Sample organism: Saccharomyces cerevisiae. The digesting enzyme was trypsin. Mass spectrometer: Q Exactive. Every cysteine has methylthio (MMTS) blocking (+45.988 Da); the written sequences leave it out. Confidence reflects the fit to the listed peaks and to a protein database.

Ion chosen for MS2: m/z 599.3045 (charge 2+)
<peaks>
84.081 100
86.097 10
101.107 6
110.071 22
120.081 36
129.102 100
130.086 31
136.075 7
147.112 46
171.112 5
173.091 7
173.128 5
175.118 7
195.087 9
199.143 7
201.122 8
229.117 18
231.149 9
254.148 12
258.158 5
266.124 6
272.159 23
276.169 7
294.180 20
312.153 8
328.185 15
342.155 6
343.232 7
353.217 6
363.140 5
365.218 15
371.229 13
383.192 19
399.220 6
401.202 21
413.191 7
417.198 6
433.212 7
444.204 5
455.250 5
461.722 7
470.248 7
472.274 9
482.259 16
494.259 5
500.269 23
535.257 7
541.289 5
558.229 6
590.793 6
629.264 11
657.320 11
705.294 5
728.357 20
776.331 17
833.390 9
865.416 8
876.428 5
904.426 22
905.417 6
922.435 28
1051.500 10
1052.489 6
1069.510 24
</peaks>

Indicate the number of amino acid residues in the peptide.
It has 10 residues.

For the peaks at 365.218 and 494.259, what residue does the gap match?
A gap of 129.041 fits glutamate (E), residue mass 129.043.

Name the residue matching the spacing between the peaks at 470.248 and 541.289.
The observed gap, 71.041, agrees with the residue mass of alanine (A), 71.037.

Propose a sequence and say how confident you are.
  KFGHAYEAFK | firm

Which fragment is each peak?
147.11 [y1+] | 294.18 [y2+] | 365.22 [y3+] | 494.26 [y4+] | 657.32 [y5+] | 728.36 [y6+] | 865.42 [y7+] | 433.21 [y7++] | 922.44 [y8+] | 461.72 [y8++] | 1069.51 [y9+] | 535.26 [y9++] | 276.17 [b2+] | 470.25 [b4+] | 541.29 [b5+] | 833.39 [b7+] | 417.20 [b7++] | 904.43 [b8+] | 1051.50 [b9+] | 129.10 [y1-H2O+] | 130.09 [y1-NH3+] | 905.42 [y8-NH3+] | 258.16 [b2-H2O+] | 444.20 [b8-NH3++] | 101.11 [a1+] | 876.43 [a8+] | 590.79 [precursor-NH3++] | 195.09 [int GH] | 266.12 [int GHA] | 342.16 [int FGH] | 413.19 [int FGHA] | 84.08 [Imm-K-NH3] | 110.07 [Imm-H] | 120.08 [Imm-F] | 136.08 [Imm-Y]

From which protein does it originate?
Eukaryotic translation initiation factor 2 subunit alpha (SUI2, P20459), residues 137 to 146.